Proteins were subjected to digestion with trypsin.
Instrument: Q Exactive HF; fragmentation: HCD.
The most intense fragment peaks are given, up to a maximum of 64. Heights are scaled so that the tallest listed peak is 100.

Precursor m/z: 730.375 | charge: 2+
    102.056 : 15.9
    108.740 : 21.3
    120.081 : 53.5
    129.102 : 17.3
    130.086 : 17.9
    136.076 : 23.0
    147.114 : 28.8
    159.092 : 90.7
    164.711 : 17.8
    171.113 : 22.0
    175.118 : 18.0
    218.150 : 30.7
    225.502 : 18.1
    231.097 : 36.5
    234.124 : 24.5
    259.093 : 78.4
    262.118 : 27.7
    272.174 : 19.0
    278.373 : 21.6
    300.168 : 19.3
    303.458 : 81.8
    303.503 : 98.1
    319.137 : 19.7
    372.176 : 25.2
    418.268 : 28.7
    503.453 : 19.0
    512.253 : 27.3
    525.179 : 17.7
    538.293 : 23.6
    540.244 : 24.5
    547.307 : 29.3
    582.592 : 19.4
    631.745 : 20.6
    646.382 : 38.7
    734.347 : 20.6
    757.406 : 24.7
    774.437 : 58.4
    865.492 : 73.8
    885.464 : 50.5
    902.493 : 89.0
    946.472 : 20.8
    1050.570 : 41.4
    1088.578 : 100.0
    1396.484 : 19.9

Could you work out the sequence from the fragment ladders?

The precursor appears at m/z 730.375 with charge 2+; its neutral mass is 1458.735 Da.

In the y series, reading runs from the C-terminus and begins at water plus a proton (19.018):
y1 147.114: +128.096 = K
y2 218.150: +71.036 = A
y4 418.268: +200.118 = a gap that may be L/I + S, or T + V (this step gives no order)
y5 547.307: +129.039 = E
y6 646.382: +99.075 = V
y7 774.437: +128.055 = Q
y8 902.493: +128.056 = Q
y9 1088.578: +186.085 = W
From the final y ion to the full peptide (MH+): 371.16 = residues left unassigned

b series, read from the N-terminus, beginning at a proton (1.007):
b2 259.093: +258.086 = perhaps E + E
b3 372.176: +113.083 = L/I

That gives [gap 258.086]LWQQVE[gap 200.118]AK; these steps do not settle the rest. Leu and Ile weigh the same, so both are written L.

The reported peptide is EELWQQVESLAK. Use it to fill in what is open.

258.086: EE, 258.085 by calculation
200.118: SL, 200.116 by calculation
The whole peptide comes to 1458.735 Da, against 1458.735 measured.

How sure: 0.99
Peak assignments: {"a1": 102.06, "y1-H2O": 129.10, "y1-NH3": 130.09, "y1": 147.11, "Imm-W": 159.09, "y2": 218.15, "a2": 231.10, "b2": 259.09, "b3": 372.18, "y4": 418.27, "b4-H2O": 540.24, "y5": 547.31, "y6": 646.38, "y7-NH3": 757.41, "y7": 774.44, "y8-NH3": 885.46, "y8": 902.49, "y9": 1088.58}